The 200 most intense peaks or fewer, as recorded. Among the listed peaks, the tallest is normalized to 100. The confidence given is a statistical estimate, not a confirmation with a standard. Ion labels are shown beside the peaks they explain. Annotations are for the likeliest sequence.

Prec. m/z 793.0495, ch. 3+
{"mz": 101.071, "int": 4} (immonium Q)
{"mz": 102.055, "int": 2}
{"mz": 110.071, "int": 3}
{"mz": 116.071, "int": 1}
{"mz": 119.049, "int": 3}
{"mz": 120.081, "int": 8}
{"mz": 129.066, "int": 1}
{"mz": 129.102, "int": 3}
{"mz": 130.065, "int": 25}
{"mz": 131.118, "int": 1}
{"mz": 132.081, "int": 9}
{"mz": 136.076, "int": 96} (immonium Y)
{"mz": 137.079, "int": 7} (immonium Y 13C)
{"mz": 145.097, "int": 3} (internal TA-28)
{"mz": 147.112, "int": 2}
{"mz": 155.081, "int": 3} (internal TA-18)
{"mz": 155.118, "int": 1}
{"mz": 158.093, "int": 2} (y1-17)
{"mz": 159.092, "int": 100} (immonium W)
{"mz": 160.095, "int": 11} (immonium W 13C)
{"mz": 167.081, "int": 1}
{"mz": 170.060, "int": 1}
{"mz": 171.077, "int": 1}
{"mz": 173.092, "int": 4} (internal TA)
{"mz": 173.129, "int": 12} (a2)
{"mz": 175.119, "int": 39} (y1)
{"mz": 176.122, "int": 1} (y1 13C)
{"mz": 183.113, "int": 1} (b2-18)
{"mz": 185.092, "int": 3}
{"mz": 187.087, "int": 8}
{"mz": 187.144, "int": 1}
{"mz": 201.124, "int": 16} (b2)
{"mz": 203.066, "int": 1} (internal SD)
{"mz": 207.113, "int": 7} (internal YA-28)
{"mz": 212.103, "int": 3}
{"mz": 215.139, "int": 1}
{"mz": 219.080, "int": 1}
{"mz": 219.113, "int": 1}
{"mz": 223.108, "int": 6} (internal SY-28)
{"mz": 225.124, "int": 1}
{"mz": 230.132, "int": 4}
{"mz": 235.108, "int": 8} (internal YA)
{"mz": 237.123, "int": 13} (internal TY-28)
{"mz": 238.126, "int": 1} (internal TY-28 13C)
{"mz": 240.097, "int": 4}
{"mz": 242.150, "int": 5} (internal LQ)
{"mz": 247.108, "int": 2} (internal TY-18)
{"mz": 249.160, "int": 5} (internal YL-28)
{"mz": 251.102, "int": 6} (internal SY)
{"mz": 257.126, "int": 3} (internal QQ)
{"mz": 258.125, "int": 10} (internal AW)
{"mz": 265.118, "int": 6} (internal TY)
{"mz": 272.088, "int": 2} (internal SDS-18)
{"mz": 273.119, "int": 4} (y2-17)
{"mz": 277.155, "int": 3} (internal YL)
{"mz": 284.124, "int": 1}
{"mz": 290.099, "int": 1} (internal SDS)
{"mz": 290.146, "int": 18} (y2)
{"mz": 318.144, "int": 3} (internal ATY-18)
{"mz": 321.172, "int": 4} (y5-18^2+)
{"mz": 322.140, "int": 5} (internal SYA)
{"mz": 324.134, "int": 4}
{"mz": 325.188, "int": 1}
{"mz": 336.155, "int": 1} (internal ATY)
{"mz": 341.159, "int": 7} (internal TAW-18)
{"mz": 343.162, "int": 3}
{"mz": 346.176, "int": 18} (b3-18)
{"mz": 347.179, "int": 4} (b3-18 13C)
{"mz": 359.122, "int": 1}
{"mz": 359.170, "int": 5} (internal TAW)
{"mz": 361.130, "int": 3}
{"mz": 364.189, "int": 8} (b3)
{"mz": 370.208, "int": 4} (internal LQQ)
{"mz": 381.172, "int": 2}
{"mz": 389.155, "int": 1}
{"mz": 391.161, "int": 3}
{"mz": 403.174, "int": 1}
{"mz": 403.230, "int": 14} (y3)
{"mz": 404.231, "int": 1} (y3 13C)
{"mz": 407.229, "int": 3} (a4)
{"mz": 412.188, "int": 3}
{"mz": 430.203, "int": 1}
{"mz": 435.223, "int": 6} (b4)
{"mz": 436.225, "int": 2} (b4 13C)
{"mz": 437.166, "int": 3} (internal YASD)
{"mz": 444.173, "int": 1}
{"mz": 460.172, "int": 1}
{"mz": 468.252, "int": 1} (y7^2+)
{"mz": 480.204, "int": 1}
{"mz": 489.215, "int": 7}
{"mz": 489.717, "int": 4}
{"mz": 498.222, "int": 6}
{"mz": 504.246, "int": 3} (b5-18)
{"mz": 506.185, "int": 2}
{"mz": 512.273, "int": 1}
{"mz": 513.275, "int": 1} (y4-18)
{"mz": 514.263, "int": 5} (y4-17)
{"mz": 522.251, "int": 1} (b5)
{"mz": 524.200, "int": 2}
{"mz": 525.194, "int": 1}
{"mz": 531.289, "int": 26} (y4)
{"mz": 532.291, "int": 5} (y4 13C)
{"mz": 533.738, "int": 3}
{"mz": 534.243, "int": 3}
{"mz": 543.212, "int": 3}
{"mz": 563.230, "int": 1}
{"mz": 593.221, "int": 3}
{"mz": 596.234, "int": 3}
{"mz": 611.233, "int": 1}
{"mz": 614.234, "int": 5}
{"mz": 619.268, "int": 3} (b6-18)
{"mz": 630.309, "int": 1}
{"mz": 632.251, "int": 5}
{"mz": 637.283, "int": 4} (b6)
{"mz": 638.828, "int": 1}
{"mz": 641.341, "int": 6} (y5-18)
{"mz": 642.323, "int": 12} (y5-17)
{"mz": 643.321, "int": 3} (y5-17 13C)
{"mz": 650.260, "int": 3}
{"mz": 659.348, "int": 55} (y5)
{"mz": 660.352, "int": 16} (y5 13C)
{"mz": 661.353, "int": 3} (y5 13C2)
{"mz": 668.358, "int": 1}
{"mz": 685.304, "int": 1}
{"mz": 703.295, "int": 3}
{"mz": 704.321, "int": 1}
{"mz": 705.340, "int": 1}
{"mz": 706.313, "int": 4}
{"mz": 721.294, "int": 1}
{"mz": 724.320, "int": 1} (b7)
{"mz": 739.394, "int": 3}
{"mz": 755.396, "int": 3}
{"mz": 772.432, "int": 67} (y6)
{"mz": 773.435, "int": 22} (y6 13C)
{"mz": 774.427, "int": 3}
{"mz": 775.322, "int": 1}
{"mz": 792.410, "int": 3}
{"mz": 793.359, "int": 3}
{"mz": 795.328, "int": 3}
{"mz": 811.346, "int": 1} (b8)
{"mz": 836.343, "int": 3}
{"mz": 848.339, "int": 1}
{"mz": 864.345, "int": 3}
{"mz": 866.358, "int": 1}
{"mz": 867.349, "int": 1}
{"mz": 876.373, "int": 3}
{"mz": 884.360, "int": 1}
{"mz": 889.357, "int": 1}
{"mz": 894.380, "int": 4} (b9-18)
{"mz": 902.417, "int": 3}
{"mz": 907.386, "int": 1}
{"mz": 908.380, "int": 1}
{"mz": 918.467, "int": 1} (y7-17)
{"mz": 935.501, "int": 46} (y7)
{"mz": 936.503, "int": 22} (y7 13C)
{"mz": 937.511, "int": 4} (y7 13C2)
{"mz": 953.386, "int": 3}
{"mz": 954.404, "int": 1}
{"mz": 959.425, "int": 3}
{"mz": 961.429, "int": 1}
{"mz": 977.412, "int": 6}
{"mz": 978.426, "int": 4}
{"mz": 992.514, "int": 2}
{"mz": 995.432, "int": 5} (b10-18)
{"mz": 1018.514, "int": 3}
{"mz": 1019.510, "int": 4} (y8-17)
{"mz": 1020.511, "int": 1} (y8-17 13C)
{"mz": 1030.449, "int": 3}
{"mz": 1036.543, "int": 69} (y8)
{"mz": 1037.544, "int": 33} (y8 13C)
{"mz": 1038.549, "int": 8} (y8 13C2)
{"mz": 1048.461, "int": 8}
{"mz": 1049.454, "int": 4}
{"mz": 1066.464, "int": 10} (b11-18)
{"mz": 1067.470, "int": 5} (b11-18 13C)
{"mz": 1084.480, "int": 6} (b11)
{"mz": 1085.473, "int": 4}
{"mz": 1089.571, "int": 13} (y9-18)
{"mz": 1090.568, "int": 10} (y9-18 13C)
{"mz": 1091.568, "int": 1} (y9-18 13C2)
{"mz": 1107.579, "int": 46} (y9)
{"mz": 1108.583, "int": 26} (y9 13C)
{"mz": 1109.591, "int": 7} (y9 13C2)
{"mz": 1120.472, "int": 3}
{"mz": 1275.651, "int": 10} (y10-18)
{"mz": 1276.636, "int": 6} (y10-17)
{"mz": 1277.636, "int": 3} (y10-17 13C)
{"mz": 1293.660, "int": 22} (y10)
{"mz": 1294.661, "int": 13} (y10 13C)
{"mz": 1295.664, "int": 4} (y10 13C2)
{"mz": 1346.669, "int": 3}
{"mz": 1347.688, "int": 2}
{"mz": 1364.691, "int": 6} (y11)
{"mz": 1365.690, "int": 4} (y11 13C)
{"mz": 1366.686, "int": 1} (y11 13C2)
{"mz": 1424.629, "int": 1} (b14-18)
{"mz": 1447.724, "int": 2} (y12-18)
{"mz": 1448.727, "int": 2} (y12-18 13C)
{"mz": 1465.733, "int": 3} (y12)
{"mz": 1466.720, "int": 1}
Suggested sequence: LSYASDSSTTAWATYLQQIDR, probability 99%
Mods: none
Formula: C104H157N27O37
Error: +1.4 ppm
Intensity explained: 80%
Cleavages seen: 19 of 20
Neutral mass: 2376.127 Da
Stretches of unproven order: L1-S2

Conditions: The sample was digested using trypsin. Spectrometer: Q Exactive.